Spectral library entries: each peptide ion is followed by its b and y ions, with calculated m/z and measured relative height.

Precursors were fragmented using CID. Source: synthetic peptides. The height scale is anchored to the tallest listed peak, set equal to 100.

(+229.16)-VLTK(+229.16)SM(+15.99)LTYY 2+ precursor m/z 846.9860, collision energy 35
329.239|7 b(1)
345.145|2 y(2)
442.323|6 b(2)
494.334|8 b(5)²⁺
543.370|4 b(3)
559.276|2 y(4)
567.852|12 b(6)²⁺
624.393|22 b(7)²⁺
674.917|54 b(8)²⁺
682.870|3 y(9)²⁺
756.449|100 b(9)²⁺
793.344|10 y(6)
900.628|5 b(4)
987.660|3 b(5)
1134.696|2 b(6)
1150.602|4 y(7)
1247.780|2 b(7)
1251.649|6 y(8)
1348.827|2 b(8)
1364.733|8 y(9)

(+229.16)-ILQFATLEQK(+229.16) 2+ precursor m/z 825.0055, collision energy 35
343.254|82 b(1)
376.276|55 y(1)
424.258|2 y(5)²⁺
456.338|62 b(2)
459.777|2 y(6)²⁺
504.334|67 y(2)
533.311|2 y(7)²⁺
584.397|85 b(3)
597.340|3 y(8)²⁺
633.377|61 y(3)
653.882|4 y(9)²⁺
731.465|78 b(4)
746.461|66 y(4)
802.502|97 b(5)
847.509|65 y(5)
903.550|35 b(6)
918.546|86 y(6)
1016.634|21 b(7)
1065.614|81 y(7)
1145.677|56 b(8)
1193.673|56 y(8)
1273.735|27 b(9)
1306.757|100 y(9)

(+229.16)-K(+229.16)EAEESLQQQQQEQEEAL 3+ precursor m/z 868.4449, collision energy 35
358.739|3 b(2)²⁺
458.779|10 b(4)²⁺
461.224|2 y(4)
523.300|16 b(5)²⁺
566.816|12 b(6)²⁺
587.428|6 b(1)
589.283|5 y(5)
623.358|62 b(7)²⁺
687.387|100 b(8)²⁺
716.471|7 b(2)
718.325|7 y(6)
751.417|83 b(9)²⁺
815.446|60 b(10)²⁺
846.384|22 y(7)
879.475|52 b(11)²⁺
916.550|2 b(4)
943.505|65 b(12)²⁺
974.443|13 y(8)
1008.026|96 b(13)²⁺
1072.055|83 b(14)²⁺
1102.501|14 y(9)
1132.625|1 b(6)
1136.577|34 b(15)²⁺
1201.098|28 b(16)²⁺
1230.560|13 y(10)
1236.616|9 b(17)²⁺
1245.709|1 b(7)
1358.618|8 y(11)
1471.702|1 y(12)
1558.734|2 y(13)

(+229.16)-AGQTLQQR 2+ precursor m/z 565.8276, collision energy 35
175.119|16 y(1)
301.207|16 b(1)
303.178|11 y(2)
358.229|10 b(2)
387.217|2 y(6)²⁺
415.728|3 y(7)²⁺
431.236|9 y(3)
486.287|37 b(3)
544.320|100 y(4)
587.335|48 b(4)
645.368|23 y(5)
700.419|68 b(5)
773.426|12 y(6)
828.478|76 b(6)
830.448|55 y(7)
956.536|47 b(7)

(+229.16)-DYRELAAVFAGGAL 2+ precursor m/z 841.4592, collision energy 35
345.197|12 b(1)
388.219|2 y(5)
524.785|21 b(7)²⁺
535.287|4 y(6)
574.319|31 b(8)²⁺
634.356|3 y(7)
647.853|44 b(9)²⁺
664.362|2 b(3)
669.364|4 y(13)²⁺
683.372|26 b(10)²⁺
705.393|2 y(8)
711.883|24 b(11)²⁺
740.393|100 b(12)²⁺
776.430|96 y(9)
793.404|4 b(4)
889.514|2 y(10)
906.488|4 b(5)
977.525|7 b(6)
1048.562|12 b(7)
1147.631|20 b(8)
1174.658|1 y(12)
1294.699|8 b(9)
1337.721|17 y(13)
1365.736|4 b(10)
1422.758|2 b(11)
1479.779|1 b(12)

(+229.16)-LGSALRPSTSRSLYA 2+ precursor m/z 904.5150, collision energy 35
343.254|9 b(1)
400.276|5 b(2)
487.308|12 b(3)
558.345|15 b(4)
569.304|2 y(10)²⁺
600.351|3 b(10)²⁺
609.336|5 y(5)
625.846|3 y(11)²⁺
661.365|5 y(12)²⁺
671.429|15 b(5)
678.401|39 b(11)²⁺
696.367|11 y(6)
704.881|10 y(13)²⁺
721.917|15 b(12)²⁺
733.392|6 y(14)²⁺
778.460|27 b(13)²⁺
797.415|6 y(7)
827.530|54 b(6)
859.991|100 b(14)²⁺
884.447|11 y(8)
981.500|55 y(9)
1011.615|2 b(8)
1112.662|3 b(9)
1137.601|2 y(10)
1199.695|3 b(10)
1250.685|2 y(11)
1321.722|2 y(12)
1408.754|2 y(13)
1465.776|2 y(14)

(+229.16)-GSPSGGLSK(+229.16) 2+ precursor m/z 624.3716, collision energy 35
287.192|12 b(1)
317.210|1 y(4)²⁺
345.721|2 y(5)²⁺
374.224|34 b(2)
376.276|24 y(1)
389.237|5 y(6)²⁺
437.763|5 y(7)²⁺
463.308|25 y(2)
471.276|3 b(3)
481.279|3 y(8)²⁺
558.308|11 b(4)
576.392|10 y(3)
615.330|100 b(5)
633.413|11 y(4)
672.351|9 b(6)
690.435|17 y(5)
777.467|10 y(6)
785.435|15 b(7)
872.468|13 b(8)
874.520|78 y(7)
961.552|15 y(8)

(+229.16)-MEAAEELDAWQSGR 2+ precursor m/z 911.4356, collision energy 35
319.172|2 y(3)
361.211|8 b(1)
447.231|3 y(4)
490.253|24 b(2)
561.290|15 b(3)
631.294|5 y(11)²⁺
632.328|17 b(4)
633.310|10 y(5)
704.347|100 y(6)
761.370|19 b(5)
819.374|12 y(7)
890.413|32 b(6)
932.458|12 y(8)
1003.497|13 b(7)
1061.501|13 y(9)
1118.524|77 b(8)
1189.561|20 b(9)
1190.544|21 y(10)
1261.581|9 y(11)
1332.618|17 y(12)
1375.640|5 b(10)
1461.661|9 y(13)
1503.699|2 b(11)
1590.731|2 b(12)
1647.752|5 b(13)

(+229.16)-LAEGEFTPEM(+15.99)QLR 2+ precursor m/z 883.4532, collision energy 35
288.203|2 y(2)
343.254|33 b(1)
414.291|37 b(2)
416.262|10 y(3)
445.724|1 y(7)²⁺
543.334|61 b(3)
563.297|28 y(4)
600.355|18 b(4)
692.340|3 y(5)
712.330|2 y(12)²⁺
729.398|69 b(5)
789.392|47 y(6)
876.466|28 b(6)
890.440|6 y(7)
977.514|100 b(7)
1037.508|40 y(8)
1166.551|16 y(9)
1203.609|73 b(9)
1223.573|60 y(10)
1350.645|5 b(10)
1352.615|25 y(11)
1423.652|39 y(12)
1478.703|6 b(11)
1591.787|13 b(12)

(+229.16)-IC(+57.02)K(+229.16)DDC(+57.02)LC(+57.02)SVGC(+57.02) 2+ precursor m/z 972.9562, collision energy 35
335.138|1 y(3)
343.254|5 b(1)
422.170|1 y(4)
503.285|3 b(2)
582.201|4 y(5)
625.817|14 b(6)²⁺
682.359|21 b(7)²⁺
695.285|2 y(6)
762.375|67 b(8)²⁺
801.833|2 y(11)²⁺
805.891|100 b(9)²⁺
855.316|61 y(7)
860.543|6 b(3)
883.936|90 b(11)²⁺
975.570|6 b(4)
1090.597|57 b(5)
1250.627|5 b(6)
1363.711|11 b(7)
1442.628|2 y(10)
1523.742|4 b(8)
1602.658|7 y(11)
1610.774|3 b(9)

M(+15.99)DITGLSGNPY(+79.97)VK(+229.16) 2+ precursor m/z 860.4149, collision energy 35
263.070|1 b(2)
376.276|27 y(1)
475.344|6 y(2)
477.201|4 b(4)
534.223|3 b(5)
593.807|2 y(8)²⁺
622.318|2 y(9)²⁺
647.307|9 b(6)
672.842|13 y(10)²⁺
718.374|6 y(3)
729.384|6 y(11)²⁺
734.339|7 b(7)
786.897|6 y(12)²⁺
791.360|5 b(8)
815.427|100 y(4)
905.403|28 b(9)
929.469|9 y(5)
986.491|23 y(6)
1002.456|3 b(10)
1073.523|33 y(7)
1186.607|3 y(8)
1243.629|9 y(9)
1245.486|4 b(11)
1344.676|15 y(10)

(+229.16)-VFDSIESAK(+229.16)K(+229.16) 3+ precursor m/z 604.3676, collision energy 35
329.239|21 b(1)
367.270|9 y(2)²⁺
376.276|21 y(1)
402.789|11 y(3)²⁺
446.305|98 y(4)²⁺
476.307|9 b(2)
510.826|19 y(5)²⁺
567.368|9 y(6)²⁺
591.334|83 b(3)
610.884|68 y(7)²⁺
668.398|21 y(8)²⁺
678.366|11 b(4)
718.414|23 b(9)²⁺
733.534|13 y(2)
741.932|100 y(9)²⁺
791.450|62 b(5)
804.571|4 y(3)
891.603|9 y(4)
920.493|23 b(6)
1007.525|4 b(7)
1020.645|6 y(5)

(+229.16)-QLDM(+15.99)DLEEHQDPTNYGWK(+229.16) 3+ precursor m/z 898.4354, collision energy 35
358.229|5 b(1)
376.276|13 y(1)
471.313|3 b(2)
547.795|5 y(7)²⁺
562.355|8 y(2)
586.340|23 b(3)
619.377|26 y(3)
669.338|5 y(9)²⁺
678.819|10 b(9)²⁺
733.375|5 b(4)
737.867|18 y(10)²⁺
742.848|28 b(10)²⁺
782.440|18 y(4)
800.362|100 b(11)²⁺
802.389|10 y(11)²⁺
848.402|28 b(5)
866.910|18 y(12)²⁺
923.452|18 y(13)²⁺
956.433|5 b(14)²⁺
961.486|5 b(6)
997.530|5 y(6)
1037.965|15 b(15)²⁺
1054.483|13 y(15)²⁺
1066.476|5 b(16)²⁺
1090.529|18 b(7)
1094.583|92 y(7)
1159.515|8 b(17)²⁺
1168.539|5 y(17)²⁺
1209.610|33 y(8)
1219.571|18 b(8)
1337.669|10 y(9)
1356.630|3 b(9)
1599.716|3 b(11)

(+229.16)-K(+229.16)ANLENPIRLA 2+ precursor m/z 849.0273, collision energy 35
342.214|2 y(6)²⁺
359.240|3 y(3)
463.277|2 y(8)²⁺
472.324|1 y(4)
507.821|9 b(5)²⁺
555.817|4 y(10)²⁺
564.843|48 b(6)²⁺
569.377|24 y(5)
587.428|35 b(1)
613.369|28 b(7)²⁺
658.465|37 b(2)
669.911|26 b(8)²⁺
683.420|84 y(6)
747.961|97 b(9)²⁺
772.508|32 b(3)
804.503|100 b(10)²⁺
812.462|12 y(7)
885.592|17 b(4)
925.547|11 y(8)
1014.635|89 b(5)
1039.589|16 y(9)
1110.627|41 y(10)
1128.678|57 b(6)
1225.730|2 b(7)
1338.815|11 b(8)